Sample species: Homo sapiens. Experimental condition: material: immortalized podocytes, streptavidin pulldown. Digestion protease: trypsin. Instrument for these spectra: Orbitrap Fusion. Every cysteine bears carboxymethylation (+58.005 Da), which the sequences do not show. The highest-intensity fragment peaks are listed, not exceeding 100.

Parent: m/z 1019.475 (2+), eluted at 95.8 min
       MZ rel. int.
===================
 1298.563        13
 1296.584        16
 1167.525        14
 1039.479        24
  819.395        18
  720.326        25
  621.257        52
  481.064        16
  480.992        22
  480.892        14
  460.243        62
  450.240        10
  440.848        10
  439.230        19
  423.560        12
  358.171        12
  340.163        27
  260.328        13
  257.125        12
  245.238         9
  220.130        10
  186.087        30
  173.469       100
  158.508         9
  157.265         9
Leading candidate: ANATVDGLEQGYVVCPSEK
Conf.: confident, 99%
Alternative assignments: none found
PTMs: only the fixed ones | Explained intensity: 56% | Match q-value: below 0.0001 | Species: Homo sapiens | Measured neutral mass: 2036.935 Da | Order taken from the database: A1-N2, V5-L8, G11-Y12, P16-K19
Fragment assignments:
m/z 186.09: b2
m/z 257.13: b3
m/z 340.16: b4-18
m/z 358.17: b4
m/z 439.23: b5-18
m/z 460.24: y4
m/z 621.26: y5
m/z 720.33: y6
m/z 819.40: y7
m/z 1039.48: y9
m/z 1167.53: y10
m/z 1296.58: y11